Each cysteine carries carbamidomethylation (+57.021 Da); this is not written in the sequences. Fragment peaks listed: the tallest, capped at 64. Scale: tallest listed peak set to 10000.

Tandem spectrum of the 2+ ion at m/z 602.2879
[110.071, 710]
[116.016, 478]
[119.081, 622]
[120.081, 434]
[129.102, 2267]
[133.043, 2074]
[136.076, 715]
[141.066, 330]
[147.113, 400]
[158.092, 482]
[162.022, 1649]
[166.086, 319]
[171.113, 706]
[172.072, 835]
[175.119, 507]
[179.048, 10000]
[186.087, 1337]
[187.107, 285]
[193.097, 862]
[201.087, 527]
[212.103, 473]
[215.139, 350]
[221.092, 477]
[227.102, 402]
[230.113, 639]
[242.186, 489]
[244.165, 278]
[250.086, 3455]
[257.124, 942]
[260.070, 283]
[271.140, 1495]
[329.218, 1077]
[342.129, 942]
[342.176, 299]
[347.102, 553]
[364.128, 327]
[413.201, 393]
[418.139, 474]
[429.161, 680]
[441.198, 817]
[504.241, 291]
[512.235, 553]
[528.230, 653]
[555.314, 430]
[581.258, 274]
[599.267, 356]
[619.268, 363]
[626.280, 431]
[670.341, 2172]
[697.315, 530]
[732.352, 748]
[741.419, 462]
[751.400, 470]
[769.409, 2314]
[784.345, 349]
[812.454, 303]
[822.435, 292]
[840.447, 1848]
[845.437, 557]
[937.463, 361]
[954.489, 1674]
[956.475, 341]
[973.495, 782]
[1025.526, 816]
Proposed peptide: KLSPEDVANAC
Match confidence: 99%
Mods: only the fixed ones
Calculated mass: 1202.5601 Da
Intensity explained: 64%
Bond coverage: 8 of 10
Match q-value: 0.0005
Protein match: Rod cGMP-specific 3',5'-cyclic phosphodiesterase subunit beta (PDE6B, P23439)
Protein positions: 26-36
Precursor neutral mass: 1202.561 Da
Specificity: one end was not made by the enzyme
Matched peaks: y1+ at 179.048; y2+ at 250.086; b7+ at 769.409; b6+ at 670.341; Imm-C(cam) at 133.043; b8+ at 840.447; b9+ at 954.489; internal-AN at 186.087; b3+ at 329.218; internal-PED at 342.129; internal-ANA at 257.124; internal-PEDV at 441.198; b10+ at 1025.526; internal-VA at 171.113; internal-SPED at 429.161; y3-NH3+ at 347.102; internal-PEDVA at 512.235; b2+ at 242.186; internal-AN-CO at 158.092; y4-NH3+ at 418.139; b7-H2O+ at 751.400; a7+ at 741.419; internal-PEDVAN at 626.280; b5+ at 555.314; internal-PE at 227.102; b9-NH3+ at 937.463; y3+ at 364.128; a8+ at 812.454; b8-H2O+ at 822.435

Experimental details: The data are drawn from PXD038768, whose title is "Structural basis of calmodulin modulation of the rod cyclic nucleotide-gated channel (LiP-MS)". The sample was sourced from Bos taurus. Peptides were produced with trypsin as the protease. Mass spectrometer: Orbitrap Exploris 480. Fragmentation method: HCD.